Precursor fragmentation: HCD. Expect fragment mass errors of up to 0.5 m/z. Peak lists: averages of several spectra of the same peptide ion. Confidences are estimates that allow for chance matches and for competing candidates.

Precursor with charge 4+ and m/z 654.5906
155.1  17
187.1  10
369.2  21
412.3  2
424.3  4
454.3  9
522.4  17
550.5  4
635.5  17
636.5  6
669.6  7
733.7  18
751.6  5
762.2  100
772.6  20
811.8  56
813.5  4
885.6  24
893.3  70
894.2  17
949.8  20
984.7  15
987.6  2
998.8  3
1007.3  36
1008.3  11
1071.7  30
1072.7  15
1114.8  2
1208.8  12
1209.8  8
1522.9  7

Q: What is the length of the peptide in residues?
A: A total of 23 residues.

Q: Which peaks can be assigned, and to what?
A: 522.4 [y4], 635.5 [y5 +L], 772.6 [y6 +H], 885.6 [y7 +L], 984.7 [y8 +V], 1071.7 [y9 +S], 1208.8 [y10 +H], 669.6 [y11 2+ +E], 733.7 [y13 2+ +GA], 1522.9 [y14 +G], 762.2 [y14 2+], 811.8 [y15 2+ +V], 893.3 [y16 2+ +Y], 949.8 [y17 2+ +I], 1007.3 [y18 2+ +D], 813.5 [b7-H2O], 636.5 [y5 13C], 1072.7 [y9 13C], 1209.8 [y10 13C]

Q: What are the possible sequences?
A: {"YWGPVDIYVGGAEHSVLHLLYAR": "99%"}

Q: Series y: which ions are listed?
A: y4, y5, y6, y7, y8, y9, y10, y11, y13, y14, y15, y16, y17 and y18.